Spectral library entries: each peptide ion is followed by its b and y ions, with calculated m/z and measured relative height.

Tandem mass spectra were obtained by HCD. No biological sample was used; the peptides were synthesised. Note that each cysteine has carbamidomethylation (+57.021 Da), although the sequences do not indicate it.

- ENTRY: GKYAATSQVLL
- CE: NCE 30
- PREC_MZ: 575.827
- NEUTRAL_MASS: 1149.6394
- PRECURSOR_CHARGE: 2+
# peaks
132.102  240 (y1)
186.124  180 (b2)
245.186  640 (y2)
344.254  30 (y3)
404.203  110 (b8^2)
420.224  90 (b4)
453.738  100 (b9^2)
491.261  160 (b5)
510.280  30 (b10^2)
592.309  120 (b6)
660.393  20 (y6)
679.341  50 (b7)
807.400  510 (b8)
906.468  1000 (b9)
965.530  20 (y9)
1019.552  170 (b10)
//

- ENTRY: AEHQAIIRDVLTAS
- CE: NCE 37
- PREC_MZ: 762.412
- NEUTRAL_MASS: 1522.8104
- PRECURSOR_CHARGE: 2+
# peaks
106.050  80 (y1)
177.087  170 (y2)
201.087  80 (b2)
278.135  60 (y3)
338.146  920 (b3)
460.259  50 (b8^2)
466.204  380 (b4)
517.773  840 (b9^2)
537.242  280 (b5)
567.307  360 (b10^2)
623.849  100 (b11^2)
650.326  130 (b6)
662.373  100 (y12^2)
674.373  60 (b12^2)
761.415  180 (y7)
763.410  30 (b7)
874.499  270 (y8)
987.583  340 (y9)
1034.538  250 (b9)
1058.620  1000 (y10)
1133.606  120 (b10)
1186.679  690 (y11)
1246.690  100 (b11)
1323.738  60 (y12)
//

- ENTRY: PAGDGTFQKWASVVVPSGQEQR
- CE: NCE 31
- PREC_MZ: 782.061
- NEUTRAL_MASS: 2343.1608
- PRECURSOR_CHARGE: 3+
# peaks
169.097  70 (b2)
175.119  30 (y1)
226.119  30 (b3)
303.178  60 (y2)
341.146  100 (b4)
398.167  20 (b5)
401.196  260 (y7^2)
432.220  10 (y3)
450.730  30 (y8^2)
499.215  50 (b6)
544.762  30 (b10^2)
560.279  10 (y4)
580.280  60 (b11^2)
617.300  50 (y5)
623.796  50 (b12^2)
646.283  30 (b7)
673.330  80 (b13^2)
704.332  100 (y6)
722.865  50 (b14^2)
772.399  10 (b15^2)
774.342  80 (b8)
801.385  1000 (y7)
900.453  200 (y8)
902.437  60 (b9)
999.522  130 (y9)
1002.518  10 (y18^2)
1088.516  20 (b10)
1098.590  20 (y10)
1159.553  20 (b11)
1185.622  50 (y11)
1246.585  10 (b12)
1256.659  30 (y12)
1345.654  20 (b13)
1442.739  10 (y13)
1444.722  20 (b14)
//

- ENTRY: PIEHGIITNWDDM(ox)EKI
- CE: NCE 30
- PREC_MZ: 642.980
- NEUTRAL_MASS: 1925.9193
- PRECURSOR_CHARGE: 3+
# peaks
132.102  120 (y1)
211.144  110 (b2)
239.126  30 (b4^2)
260.197  170 (y2)
267.637  120 (b5^2)
324.179  390 (b6^2)
340.187  70 (b3)
380.721  190 (b7^2)
389.239  50 (y3)
431.245  130 (b8^2)
476.708  100 (y7^2)
477.246  130 (b4)
488.267  80 (b9^2)
534.267  500 (b5)
536.275  170 (y4)
647.351  1000 (b6)
651.302  290 (y5)
760.435  470 (b7)
766.329  630 (y6)
861.483  110 (b8)
952.408  400 (y7)
975.526  320 (b9)
1066.451  210 (y8)
1167.499  160 (y9)
1280.583  30 (y10)
//

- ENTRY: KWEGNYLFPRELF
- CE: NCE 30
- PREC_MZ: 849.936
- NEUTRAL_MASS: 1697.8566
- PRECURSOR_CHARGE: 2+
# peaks
166.086  30 (y1)
279.170  20 (y2)
315.182  200 (b2)
444.224  200 (b3)
501.246  50 (b4)
564.314  80 (y4)
615.289  50 (b5)
646.333  60 (b10^2)
661.367  1000 (y5)
710.854  100 (b11^2)
767.396  180 (b12^2)
778.352  90 (b6)
785.888  50 (y12^2)
808.435  650 (y6)
891.436  130 (b7)
921.519  500 (y7)
1038.504  220 (b8)
1084.583  300 (y8)
1198.625  150 (y9)
1255.647  600 (y10)
1384.690  650 (y11)
1570.769  180 (y12)
//